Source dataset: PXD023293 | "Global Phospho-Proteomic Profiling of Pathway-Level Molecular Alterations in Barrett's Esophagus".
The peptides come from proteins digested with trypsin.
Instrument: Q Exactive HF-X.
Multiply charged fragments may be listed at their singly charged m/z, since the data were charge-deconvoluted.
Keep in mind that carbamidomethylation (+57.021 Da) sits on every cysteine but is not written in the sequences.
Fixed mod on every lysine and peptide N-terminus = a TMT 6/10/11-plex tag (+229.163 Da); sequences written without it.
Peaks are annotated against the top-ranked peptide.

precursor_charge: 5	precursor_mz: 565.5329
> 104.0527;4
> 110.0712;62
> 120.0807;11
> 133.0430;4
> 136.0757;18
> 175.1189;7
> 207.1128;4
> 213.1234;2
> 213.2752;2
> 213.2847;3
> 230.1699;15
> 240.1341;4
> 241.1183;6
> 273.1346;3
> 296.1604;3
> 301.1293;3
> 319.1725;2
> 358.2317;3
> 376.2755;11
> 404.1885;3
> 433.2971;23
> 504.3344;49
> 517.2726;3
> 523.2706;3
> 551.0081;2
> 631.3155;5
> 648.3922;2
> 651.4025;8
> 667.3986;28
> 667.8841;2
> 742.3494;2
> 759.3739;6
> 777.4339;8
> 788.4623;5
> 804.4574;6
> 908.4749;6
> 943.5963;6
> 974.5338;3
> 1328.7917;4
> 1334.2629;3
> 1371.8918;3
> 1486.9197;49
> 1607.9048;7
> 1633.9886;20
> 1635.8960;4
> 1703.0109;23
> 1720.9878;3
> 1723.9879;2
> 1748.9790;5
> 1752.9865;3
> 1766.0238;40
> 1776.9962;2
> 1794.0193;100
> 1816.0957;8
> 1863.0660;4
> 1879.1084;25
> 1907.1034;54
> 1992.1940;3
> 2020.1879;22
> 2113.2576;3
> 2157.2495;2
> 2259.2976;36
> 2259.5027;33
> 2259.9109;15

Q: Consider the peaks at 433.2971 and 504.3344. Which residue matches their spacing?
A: The distance between the peaks is 71.0373, which fits the residue mass of alanine (A), 71.0371.

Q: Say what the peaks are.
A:
110.0712 H immonium
120.0807 F immonium
133.0430 C(cam) immonium
136.0757 Y immonium
230.1699 intact tag
273.1346 internal HY-CO
301.1293 internal HY
358.2317 b1
376.2755 y1
433.2971 y2
504.3344 y3
667.3986 y4
804.4574 y5
943.5963 b4
1371.8918 b6
1486.9197 b7
1633.9886 b8
1766.0238 a9
1776.9962 b9-NH3
1794.0193 b9
1879.1084 a10
1907.1034 b10
1992.1940 a11
2020.1879 b11
2157.2495 b12

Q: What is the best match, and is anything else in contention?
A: QLKDKADFCIIHYAGK
Reliability: confident
Other contenders: nothing close

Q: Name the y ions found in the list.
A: y1, y2, y3, y4 and y5.

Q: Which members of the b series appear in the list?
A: b1, b4, b6, b7, b8, b9, b10, b11 and b12.

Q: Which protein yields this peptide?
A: Myosin-10 (MYH10, P35580), residues 568 to 583; number of other genes with the same peptide: 1.

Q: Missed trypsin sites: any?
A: 2 in total, after K3 and K5.